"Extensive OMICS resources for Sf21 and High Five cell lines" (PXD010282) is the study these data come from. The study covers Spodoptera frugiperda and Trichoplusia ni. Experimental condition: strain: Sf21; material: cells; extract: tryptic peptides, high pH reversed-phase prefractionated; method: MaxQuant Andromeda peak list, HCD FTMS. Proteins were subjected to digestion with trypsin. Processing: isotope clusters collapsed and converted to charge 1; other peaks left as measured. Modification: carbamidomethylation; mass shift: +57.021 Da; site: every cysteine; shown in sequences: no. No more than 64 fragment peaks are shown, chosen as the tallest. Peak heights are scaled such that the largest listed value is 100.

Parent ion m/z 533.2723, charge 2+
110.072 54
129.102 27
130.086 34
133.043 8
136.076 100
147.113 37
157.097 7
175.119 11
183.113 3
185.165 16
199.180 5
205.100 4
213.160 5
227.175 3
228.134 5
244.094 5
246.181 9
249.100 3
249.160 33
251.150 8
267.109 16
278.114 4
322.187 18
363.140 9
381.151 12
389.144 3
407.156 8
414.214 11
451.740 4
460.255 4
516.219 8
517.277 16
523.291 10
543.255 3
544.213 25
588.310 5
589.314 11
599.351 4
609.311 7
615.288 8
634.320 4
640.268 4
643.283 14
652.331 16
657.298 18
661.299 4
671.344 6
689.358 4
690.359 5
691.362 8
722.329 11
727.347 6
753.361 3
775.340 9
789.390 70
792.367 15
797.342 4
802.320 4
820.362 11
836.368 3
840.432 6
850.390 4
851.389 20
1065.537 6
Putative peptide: YLHENYVK
Probability: 99%
PTMs: none
Monoisotopic mass: 1064.5291 Da
Bond coverage: 7 of 7
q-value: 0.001
Order taken from the database: none
Marked peaks:
110.07 immonium H
129.10 y1-18
130.09 y1-17
136.08 immonium Y
147.11 y1
244.09 int EN
246.18 y2
249.10 int HE-18
249.16 a2
251.15 int LH
267.11 int HE
278.11 int NY
363.14 int HEN-18
381.15 int HEN
389.14 int ENY-18
407.16 int ENY
414.21 b3
451.74 y7^2
523.29 y4
543.26 b4
544.21 int HENY
634.32 y5-18
640.27 b5-17
652.33 y5
657.30 b5
789.39 y6
792.37 a6
820.36 b6
1065.54 parent